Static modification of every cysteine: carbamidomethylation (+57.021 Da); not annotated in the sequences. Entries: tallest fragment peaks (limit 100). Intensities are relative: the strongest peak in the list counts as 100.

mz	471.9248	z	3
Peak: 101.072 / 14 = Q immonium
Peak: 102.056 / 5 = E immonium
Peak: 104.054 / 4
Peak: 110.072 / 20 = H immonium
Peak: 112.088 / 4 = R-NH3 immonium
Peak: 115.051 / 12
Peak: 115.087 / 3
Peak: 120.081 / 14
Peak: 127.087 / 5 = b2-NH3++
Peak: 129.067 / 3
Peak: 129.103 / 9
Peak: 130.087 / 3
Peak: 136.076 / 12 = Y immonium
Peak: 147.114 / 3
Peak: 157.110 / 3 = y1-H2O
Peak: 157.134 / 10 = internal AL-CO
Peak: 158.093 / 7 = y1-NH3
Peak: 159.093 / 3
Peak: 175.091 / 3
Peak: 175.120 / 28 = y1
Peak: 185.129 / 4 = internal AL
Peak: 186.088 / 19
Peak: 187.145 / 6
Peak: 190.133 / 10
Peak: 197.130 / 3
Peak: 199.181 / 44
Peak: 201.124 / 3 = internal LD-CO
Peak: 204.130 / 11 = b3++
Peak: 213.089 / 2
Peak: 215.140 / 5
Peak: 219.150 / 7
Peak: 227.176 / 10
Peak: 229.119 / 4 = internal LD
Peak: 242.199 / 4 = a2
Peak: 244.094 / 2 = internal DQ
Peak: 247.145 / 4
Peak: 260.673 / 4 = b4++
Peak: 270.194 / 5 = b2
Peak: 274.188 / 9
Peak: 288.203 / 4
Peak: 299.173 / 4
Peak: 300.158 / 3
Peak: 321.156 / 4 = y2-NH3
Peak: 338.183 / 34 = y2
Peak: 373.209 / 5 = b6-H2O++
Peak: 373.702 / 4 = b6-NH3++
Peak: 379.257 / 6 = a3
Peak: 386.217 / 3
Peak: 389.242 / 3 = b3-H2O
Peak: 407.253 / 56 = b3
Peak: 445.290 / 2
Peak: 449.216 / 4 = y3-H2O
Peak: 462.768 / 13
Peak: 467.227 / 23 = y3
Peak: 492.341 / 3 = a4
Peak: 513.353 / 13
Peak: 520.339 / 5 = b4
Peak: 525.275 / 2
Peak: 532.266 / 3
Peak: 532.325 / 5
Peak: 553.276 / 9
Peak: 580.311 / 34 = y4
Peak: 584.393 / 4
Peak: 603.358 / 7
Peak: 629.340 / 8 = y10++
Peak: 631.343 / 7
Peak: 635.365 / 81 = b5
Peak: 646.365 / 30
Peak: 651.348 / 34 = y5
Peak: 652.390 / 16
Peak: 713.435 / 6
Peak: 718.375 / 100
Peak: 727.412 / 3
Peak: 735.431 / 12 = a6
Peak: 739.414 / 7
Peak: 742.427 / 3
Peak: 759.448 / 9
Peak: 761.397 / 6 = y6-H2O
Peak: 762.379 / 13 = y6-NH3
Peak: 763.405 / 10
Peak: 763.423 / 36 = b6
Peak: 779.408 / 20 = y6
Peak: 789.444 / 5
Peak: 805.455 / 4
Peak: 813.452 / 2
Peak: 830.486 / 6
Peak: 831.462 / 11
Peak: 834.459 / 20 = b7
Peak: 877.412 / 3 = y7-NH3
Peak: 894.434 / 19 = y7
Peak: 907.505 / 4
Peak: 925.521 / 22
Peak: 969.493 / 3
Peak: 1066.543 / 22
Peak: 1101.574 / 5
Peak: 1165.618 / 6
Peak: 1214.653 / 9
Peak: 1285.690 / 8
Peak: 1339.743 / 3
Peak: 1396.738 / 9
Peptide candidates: {"RIHLDQALEYR": 0.99}
Modified residues: none
Molecular formula: C62H100N20O18
Monoisotopic mass: 1412.7524 Da
Cleavages seen: 10 of 10
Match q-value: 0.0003
Source protein: Chromosome partition protein MukB (mukB, A0A7H8UJE4)
Protein positions: 282-292
Precursor neutral mass: 1412.753 Da
Stretches of unproven order: none

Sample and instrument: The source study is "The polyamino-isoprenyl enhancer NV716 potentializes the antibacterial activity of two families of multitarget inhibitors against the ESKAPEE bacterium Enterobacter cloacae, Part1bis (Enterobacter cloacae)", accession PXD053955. Sample organism: Enterobacter cloacae. Cells treated overnight with probe plus NV716 were bead-lysed, clicked to desthiobiotin-PEG3-azide and enriched on streptavidin. Proteins ran briefly into a NuPAGE gel and were trypsin digested. LC-MS/MS ran on a Q Exactive Plus with HCD, label-free quantification. Conditions of this sample: strain: ATCC 23355; material: cell lysate; extract: streptavidin enrichment of click-labelled proteins. Enzymatic digestion was performed using trypsin. Tandem mass spectra were obtained on Q Exactive Plus. The software merged each recognised isotope cluster into one peak at charge 1.